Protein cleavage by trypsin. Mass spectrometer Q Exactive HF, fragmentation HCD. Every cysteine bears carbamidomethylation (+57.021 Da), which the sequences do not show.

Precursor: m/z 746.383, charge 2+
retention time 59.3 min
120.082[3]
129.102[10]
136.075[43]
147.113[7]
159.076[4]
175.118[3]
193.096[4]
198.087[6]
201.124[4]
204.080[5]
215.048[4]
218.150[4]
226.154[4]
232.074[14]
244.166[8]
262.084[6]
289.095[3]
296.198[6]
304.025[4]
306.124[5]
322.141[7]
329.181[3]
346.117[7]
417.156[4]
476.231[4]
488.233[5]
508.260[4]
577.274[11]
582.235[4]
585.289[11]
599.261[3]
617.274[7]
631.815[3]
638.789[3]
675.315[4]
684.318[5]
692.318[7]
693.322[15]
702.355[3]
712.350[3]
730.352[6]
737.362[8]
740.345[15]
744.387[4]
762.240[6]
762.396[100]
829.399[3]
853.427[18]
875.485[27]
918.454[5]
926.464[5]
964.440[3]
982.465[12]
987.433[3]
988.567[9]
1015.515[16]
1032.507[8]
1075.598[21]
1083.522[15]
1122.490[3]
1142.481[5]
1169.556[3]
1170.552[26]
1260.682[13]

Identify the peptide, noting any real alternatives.
ACGQSLIPTTTGSAK
Confidence: 0.90

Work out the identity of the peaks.
762.396,y8+
875.485,y9+
1170.552,b12-NH3+
1075.598,y11+
232.074,b2+
1260.682,y13+
129.102,y1-H2O+
988.567,y10+
737.362,prec-H2O++
617.274,b6+
147.113,y1+
346.117,internal CGQ
730.352,b7+
204.080,a2+
417.156,b4+
201.124,y2-NH3+
218.150,y2+
159.076,internal TG
744.387,y8-H2O+
289.095,b3+
599.261,b6-H2O+
1169.556,b12-H2O+
702.355,y14-NH3++
712.350,b7-H2O+
329.181,internal QSL

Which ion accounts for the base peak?
The peak at m/z 762.396 comes from y8+, that is, the last 8 residues (PTTTGSAK), charge 1+.

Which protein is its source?
Glyceraldehyde-3-phosphate dehydrogenase (KME65_10090, A0A944MCC1, Candidatus Thiodiazotropha), residues 199 to 213; number of other genes with the same peptide: 2.

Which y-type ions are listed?
y1, y2, y8, y9, y10, y11 and y13.